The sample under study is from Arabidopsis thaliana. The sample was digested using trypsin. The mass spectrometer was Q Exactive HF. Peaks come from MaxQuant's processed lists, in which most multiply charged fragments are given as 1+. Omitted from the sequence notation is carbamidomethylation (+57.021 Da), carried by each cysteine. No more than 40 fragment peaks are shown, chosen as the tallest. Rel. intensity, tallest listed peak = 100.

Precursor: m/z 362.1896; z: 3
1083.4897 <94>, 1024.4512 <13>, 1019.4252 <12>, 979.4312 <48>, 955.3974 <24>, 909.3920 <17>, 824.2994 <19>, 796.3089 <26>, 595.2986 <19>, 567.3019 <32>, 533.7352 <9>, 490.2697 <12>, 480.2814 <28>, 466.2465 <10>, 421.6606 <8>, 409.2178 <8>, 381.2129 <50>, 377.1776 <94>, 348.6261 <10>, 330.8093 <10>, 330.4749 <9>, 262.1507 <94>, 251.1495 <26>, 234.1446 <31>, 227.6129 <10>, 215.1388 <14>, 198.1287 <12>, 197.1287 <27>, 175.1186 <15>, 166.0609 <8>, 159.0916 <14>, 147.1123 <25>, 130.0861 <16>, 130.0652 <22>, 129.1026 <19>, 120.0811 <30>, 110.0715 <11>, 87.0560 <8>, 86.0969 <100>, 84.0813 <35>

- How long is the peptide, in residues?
  The peptide has 9 residues.

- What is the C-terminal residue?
  Arginine, R.

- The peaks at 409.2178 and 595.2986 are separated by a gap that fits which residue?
  A residue mass of 186.0793, that of tryptophan (W), matches the observed gap of 186.0808.

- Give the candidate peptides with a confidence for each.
  IHTGWLDSR, probability 0.99

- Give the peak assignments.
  {"imm. L/I": 86.0969, "imm. H": 110.0715, "imm. W": 159.0916, "y1": 175.1186, "b2": 251.1495, "y2": 262.1507, "y3": 377.1776, "b4": 409.2178, "a5": 567.3019, "b5": 595.2986}

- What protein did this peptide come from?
  Acetyl-CoA carboxylase 1 (ACC1, Q38970), residues 533 to 541; it is shared, with other genes numbering 8.

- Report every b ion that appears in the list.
  b2, b4 and b5.

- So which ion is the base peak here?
  The identity of the m/z 86.0969 peak is imm. L/I: the immonium ion of leucine or isoleucine.

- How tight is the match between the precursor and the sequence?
  The mass error is +0.8 ppm, as the calculated m/z is 362.1893.